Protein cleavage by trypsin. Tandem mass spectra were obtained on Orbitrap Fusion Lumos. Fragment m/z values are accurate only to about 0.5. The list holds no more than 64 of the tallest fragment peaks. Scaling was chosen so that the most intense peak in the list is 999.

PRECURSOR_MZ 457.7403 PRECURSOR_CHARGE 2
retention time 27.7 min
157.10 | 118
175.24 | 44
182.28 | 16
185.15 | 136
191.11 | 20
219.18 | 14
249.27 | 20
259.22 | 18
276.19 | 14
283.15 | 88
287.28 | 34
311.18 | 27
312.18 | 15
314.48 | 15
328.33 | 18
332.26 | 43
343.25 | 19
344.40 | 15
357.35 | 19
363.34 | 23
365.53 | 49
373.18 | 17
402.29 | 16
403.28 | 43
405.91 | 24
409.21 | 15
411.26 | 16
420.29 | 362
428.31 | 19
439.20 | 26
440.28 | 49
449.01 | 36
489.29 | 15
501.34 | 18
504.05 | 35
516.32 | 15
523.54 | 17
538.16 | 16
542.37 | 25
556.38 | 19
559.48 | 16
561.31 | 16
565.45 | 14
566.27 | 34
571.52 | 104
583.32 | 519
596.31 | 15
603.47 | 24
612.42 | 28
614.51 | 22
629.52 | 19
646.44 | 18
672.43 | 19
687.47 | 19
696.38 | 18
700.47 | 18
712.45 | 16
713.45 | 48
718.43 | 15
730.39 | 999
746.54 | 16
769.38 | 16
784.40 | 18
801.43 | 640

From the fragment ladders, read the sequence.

The uncharged mass of the precursor at m/z 457.7403 (2+) is 913.466 Da.

y series, read from the C-terminus, beginning at water plus a proton (19.018):
y1 175.24: +156.22 = R
y3 363.34: +188.10 = a gap that may be G + M, or S + T (this step gives no order)
y4 420.29: +56.95 = G
y5 583.32: +163.03 = Y
y6 730.39: +147.07 = F
y7 801.43: +71.04 = A
From the end of the y ladder to the whole peptide (MH+): 113.04 = L/I

From the N-terminus, the b series, with one proton (1.007) as its origin:
b2 185.15: +184.14 = a gap that may be A + L/I, or P + S (this step gives no order)
b3 332.26: +147.11 = F

What the steps support is LAFYG(188.10 Da)R; they leave the rest open. Read L as L or I.

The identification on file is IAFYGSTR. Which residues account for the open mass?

ST weighs 188.080, for the gap of 188.10.
The whole peptide comes to 913.466 Da, against 913.466 measured.

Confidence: 99%
Ions assigned: 157.10 a2 or y1-H2O | 175.24 y1 | 185.15 b2 | 283.15 y5-H2O++ | 332.26 b3 | 363.34 y3 | 403.28 y4-NH3 | 420.29 y4 | 566.27 y5-NH3 | 583.32 y5 | 713.45 y6-NH3 | 730.39 y6 | 801.43 y7